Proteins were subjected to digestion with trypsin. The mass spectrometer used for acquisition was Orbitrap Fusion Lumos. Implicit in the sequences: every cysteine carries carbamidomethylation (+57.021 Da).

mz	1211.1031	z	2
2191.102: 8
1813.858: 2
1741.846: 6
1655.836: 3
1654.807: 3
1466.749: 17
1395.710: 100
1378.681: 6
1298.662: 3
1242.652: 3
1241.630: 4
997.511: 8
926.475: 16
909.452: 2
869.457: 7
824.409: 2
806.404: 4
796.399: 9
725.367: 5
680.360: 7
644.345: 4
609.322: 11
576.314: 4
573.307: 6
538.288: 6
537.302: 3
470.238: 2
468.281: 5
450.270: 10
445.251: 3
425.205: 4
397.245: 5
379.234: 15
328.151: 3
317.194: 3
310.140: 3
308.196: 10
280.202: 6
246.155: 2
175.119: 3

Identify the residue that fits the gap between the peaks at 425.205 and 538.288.
They sit 113.083 apart, and that matches leucine or isoleucine (L/I) (residue mass 113.084).

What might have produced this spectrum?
{"[Acetyl]-STPPLAASGMAPGPFAGPQAQQAAR": "near certain"}

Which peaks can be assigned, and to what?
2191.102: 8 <y23>
1813.858: 2 <?>
1741.846: 6 <y18>
1655.836: 3 <?>
1654.807: 3 <y17>
1466.749: 17 <y15>
1395.710: 100 <y14>
1378.681: 6 <y14-17>
1298.662: 3 <y13>
1242.652: 3 <?>
1241.630: 4 <y12>
997.511: 8 <y10>
926.475: 16 <y9>
909.452: 2 <y9-17>
869.457: 7 <y8>
824.409: 2 <b9>
806.404: 4 <b9-18>
796.399: 9 <?>
725.367: 5 <y15-17^2>
680.360: 7 <b7>
644.345: 4 <y6>
609.322: 11 <b6>
576.314: 4 <?>
573.307: 6 <y5>
538.288: 6 <b5>
537.302: 3 <int PPLAAS>
470.238: 2 <int PGPFA>
468.281: 5 <?>
450.270: 10 <int PPLAA>
445.251: 3 <y4>
425.205: 4 <b4>
397.245: 5 <?>
379.234: 15 <int PPLA>
328.151: 3 <b3>
317.194: 3 <y3>
310.140: 3 <b3-18>
308.196: 10 <int PPL>
280.202: 6 <?>
246.155: 2 <y2>
175.119: 3 <y1>

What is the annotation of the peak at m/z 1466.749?
Ion y15 is the peak at m/z 1466.749: the last 15 residues (APGPFAGPQAQQAAR), charge 1+.

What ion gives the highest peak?
m/z 1395.710 = y14; the last 14 residues (PGPFAGPQAQQAAR), charge 1+.

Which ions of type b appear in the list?
b3, b4, b5, b6, b7 and b9.